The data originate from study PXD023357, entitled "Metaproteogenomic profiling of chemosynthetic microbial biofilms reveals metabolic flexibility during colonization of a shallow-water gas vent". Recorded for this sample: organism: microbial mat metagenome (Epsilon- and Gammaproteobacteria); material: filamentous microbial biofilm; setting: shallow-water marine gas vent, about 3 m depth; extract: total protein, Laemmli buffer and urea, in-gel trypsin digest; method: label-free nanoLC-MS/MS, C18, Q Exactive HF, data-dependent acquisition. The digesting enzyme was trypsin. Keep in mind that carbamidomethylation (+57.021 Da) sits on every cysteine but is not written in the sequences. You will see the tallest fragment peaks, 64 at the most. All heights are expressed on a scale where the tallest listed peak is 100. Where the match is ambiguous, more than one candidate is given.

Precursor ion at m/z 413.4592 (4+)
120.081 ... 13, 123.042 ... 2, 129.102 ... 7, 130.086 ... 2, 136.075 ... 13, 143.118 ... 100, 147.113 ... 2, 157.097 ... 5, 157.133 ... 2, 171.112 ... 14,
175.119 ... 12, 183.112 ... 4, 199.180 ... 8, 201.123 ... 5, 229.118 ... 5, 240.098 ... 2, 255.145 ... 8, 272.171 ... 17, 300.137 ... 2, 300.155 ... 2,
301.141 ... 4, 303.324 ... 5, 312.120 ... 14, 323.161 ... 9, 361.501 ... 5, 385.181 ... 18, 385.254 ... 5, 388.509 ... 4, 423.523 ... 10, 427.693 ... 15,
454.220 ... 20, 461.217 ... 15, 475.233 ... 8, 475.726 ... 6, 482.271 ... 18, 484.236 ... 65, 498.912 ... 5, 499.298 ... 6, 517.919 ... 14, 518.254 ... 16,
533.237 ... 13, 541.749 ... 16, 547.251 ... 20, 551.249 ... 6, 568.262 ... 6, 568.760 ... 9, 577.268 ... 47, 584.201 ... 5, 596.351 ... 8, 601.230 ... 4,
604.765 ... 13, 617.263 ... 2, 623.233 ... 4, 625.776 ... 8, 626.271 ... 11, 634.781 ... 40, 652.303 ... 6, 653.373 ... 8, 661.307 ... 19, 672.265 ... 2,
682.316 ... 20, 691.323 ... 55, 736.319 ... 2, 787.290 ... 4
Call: none found
Measured neutral mass: 1649.808 Da